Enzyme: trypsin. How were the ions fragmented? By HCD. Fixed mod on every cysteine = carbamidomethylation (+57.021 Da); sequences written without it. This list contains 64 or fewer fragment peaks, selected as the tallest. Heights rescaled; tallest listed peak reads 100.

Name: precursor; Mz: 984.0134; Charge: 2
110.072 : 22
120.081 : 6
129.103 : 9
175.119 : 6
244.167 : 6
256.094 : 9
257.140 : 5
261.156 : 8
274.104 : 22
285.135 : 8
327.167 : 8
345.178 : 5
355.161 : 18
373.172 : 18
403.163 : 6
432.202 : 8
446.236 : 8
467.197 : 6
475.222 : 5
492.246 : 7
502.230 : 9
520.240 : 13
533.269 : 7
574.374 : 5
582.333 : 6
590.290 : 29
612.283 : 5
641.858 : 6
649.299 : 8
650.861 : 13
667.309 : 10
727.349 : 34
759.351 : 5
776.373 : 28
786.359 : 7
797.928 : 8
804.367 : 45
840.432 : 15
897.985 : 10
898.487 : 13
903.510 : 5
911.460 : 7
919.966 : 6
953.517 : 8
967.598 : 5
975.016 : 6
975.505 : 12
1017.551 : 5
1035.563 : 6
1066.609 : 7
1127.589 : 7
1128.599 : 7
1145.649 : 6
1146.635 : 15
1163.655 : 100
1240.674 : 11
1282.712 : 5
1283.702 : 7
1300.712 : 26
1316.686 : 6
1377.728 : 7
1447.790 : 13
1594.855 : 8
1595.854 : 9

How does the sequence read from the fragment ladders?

For precursor m/z 984.0134 and charge 2+: neutral mass 1966.012 Da.

Starting from water plus a proton (19.018), the y series reads from the C-terminus:
y2 261.156: +242.138 = a gap (could be E + L/I, or K + N, in either order)
y4 446.236: +185.080 = a gap (could be A + N, or G + Q, in either order)
y5 533.269: +87.033 = S
y6 590.290: +57.021 = G
y7 727.349: +137.059 = H
y8 840.432: +113.083 = L/I
y9 953.517: +113.085 = L/I
y10 1066.609: +113.092 = L/I
y11 1163.655: +97.046 = P
y12 1300.712: +137.057 = H
y13 1447.790: +147.078 = F
y14 1594.855: +147.065 = F
Going from the last y ion to the whole peptide (MH+): 372.16 = a gap consistent with W + W

b-ion series, N-terminus onward, starting at 1.007 (a proton):
b(n) 274.104: +273.097 = a gap (could be C(+57.02) + L/I, or S + W, in either order)
b(n) 373.172: +99.068 = V
b(n) 520.240: +147.068 = F
b(n) 667.309: +147.069 = F
b(n) 804.367: +137.058 = H
b(n) 1127.589: +323.222 = a gap of unknown composition
b(n) 1240.674: +113.085 = L/I
b(n) 1377.728: +137.054 = H

So far the sequence reads {273.097}VFFHPLLLHGS{185.080}{242.138}, with masses in place of the unread parts. L is written for L/I.

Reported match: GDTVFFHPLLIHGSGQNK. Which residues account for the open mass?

The gap of 273.097 is GDT, calculated 273.096.
The gap of 185.080 is GQ, calculated 185.080.
The gap of 242.138 is NK, calculated 242.138.
The peptide's calculated mass is 1966.006 Da.

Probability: 99%
Ions assigned:
1163.655	y11
804.367	b7
727.349	y7
590.290	y6
776.373	a7
1300.712	y12
110.072	imm(H)
274.104	b3
355.161	b4-18
373.172	b4
1146.635	y11-17
840.432	y8
898.487	y16(2+)+i
1447.790	y13
520.240	b5
650.861	y12(2+)
975.505	precursor-17(2+)
1240.674	b11
897.985	y16(2+)
667.309	b6
129.103	y1-18
1595.854	y14+i
256.094	b3-18
502.230	b5-18
285.135	int(FH)
649.299	b6-18
261.156	y2
432.202	int(FFH)
797.928	y14(2+)
953.517	y9
446.236	y4
1594.855	y14
533.269	y5
1066.609	y10
1128.599	b10+i
492.246	a5
1127.589	b10
786.359	b7-18
1377.728	b12
1145.649	y11-18
120.081	imm(F)
641.858	y12-18(2+)
582.333	y11(2+)
574.374	int(PLLIH)
1282.712	y12-18
257.140	int(FH-28)
345.178	a4